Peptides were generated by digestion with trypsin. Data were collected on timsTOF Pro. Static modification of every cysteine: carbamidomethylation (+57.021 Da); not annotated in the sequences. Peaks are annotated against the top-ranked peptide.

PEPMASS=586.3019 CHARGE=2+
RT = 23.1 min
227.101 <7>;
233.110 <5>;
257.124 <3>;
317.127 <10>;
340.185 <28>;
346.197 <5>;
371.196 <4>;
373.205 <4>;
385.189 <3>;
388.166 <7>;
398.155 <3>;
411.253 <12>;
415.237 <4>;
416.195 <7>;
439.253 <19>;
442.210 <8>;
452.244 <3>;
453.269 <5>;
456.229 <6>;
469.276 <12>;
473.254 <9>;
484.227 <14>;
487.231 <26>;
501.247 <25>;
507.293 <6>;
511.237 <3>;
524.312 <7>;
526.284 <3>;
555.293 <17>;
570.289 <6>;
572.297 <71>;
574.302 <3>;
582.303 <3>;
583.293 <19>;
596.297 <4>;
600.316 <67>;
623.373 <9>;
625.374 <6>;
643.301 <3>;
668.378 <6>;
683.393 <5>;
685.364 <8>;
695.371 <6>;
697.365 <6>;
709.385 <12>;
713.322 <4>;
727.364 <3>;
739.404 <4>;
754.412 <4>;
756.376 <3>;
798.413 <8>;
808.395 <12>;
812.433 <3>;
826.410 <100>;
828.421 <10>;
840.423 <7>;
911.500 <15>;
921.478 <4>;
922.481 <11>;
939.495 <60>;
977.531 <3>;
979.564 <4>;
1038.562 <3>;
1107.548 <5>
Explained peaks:
y(2): 233.110
y(3): 346.197
y(5): 572.297
b(4): 416.195
b(5): 487.231
b(6): 600.316
b(7): 697.365
b(8): 826.410
b(9): 939.495
b(10): 1038.562
b(6)-H2O: 582.303
b(6)-NH3: 583.293
b(8)-H2O: 808.395
b(9)-H2O: 921.478
a(8): 798.413
a(9): 911.500
int(PE): 227.101
int(GQA): 257.124
int(MGQ): 317.127
int(LPE): 340.185
int(MGQA): 388.166
int(PELV): 439.253
int(LPEL): 453.269
Proposed sequence: VMGQALPELVD - 99%
Theoretical neutral mass: 1170.5955 Da; Explained intensity: 64%; Bonds covered: 7 of 10; Measured neutral mass: 1170.589 Da; Cleavage: one end was not made by the enzyme